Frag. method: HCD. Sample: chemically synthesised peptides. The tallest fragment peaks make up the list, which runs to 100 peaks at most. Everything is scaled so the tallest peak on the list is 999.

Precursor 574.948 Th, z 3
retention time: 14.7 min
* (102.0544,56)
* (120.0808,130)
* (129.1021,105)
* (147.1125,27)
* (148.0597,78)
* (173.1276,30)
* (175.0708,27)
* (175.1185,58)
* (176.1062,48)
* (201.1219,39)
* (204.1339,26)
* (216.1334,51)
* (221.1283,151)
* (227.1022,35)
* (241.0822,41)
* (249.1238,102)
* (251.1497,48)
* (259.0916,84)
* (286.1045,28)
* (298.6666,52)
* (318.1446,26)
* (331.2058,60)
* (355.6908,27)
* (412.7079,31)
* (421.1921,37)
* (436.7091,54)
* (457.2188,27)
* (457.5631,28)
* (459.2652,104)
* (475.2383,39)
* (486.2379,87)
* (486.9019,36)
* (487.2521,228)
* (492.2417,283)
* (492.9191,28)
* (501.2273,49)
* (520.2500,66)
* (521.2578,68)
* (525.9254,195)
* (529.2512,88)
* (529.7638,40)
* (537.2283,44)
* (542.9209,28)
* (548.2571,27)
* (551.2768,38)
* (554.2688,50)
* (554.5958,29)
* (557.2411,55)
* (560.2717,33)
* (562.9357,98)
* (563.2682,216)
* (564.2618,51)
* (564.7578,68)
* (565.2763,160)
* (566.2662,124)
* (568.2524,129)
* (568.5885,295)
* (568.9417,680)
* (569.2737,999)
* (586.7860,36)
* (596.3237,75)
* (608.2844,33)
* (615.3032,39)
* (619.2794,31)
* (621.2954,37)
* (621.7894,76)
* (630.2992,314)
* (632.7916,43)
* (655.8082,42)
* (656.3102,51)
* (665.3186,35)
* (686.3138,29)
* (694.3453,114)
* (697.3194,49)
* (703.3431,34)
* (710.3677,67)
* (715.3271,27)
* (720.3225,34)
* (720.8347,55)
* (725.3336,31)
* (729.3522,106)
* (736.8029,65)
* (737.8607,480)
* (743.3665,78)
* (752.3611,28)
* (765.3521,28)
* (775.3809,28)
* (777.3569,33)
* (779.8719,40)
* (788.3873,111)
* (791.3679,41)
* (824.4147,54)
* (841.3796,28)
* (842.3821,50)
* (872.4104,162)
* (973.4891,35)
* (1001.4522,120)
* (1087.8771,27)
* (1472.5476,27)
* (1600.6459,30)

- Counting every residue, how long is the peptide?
  Residues: 15.

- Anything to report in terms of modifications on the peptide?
  Nope.

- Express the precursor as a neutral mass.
  It comes to 1721.822 Da, via (m/z − 1.00728) × 3.

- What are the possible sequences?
  FTSKSNSFNNHQGVR
How sure: confident, 99%

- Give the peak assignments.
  {"imm(F)": 120.0808, "y1": 175.1185, "int(SK)": 216.1334, "a2": 221.1283, "b2": 249.1238, "y5^2": 298.6666, "b3-H2O": 318.1446, "y3": 331.2058, "y6^2": 355.6908, "y7^2": 412.7079, "y4": 459.2652, "y8^2": 486.2379, "y13^3": 492.2417, "y14^3": 525.9254, "y9^2": 529.7638, "b5": 551.2768, "b10^2": 564.2618, "precursor-H2O^3": 568.9417, "precursor-NH3^3": 569.2737, "y10^2": 586.7860, "y5": 596.3237, "y11-H2O^2": 621.2954, "y11-NH3^2": 621.7894, "y11^2": 630.2992, "b11^2": 632.7916, "b6": 665.3186, "y12^2": 694.3453, "y6": 710.3677, "b13^2": 725.3336, "y13-NH3^2": 729.3522, "y13^2": 737.8607, "b7": 752.3611, "y14-NH3^2": 779.8719, "y14^2": 788.3873, "y7": 824.4147}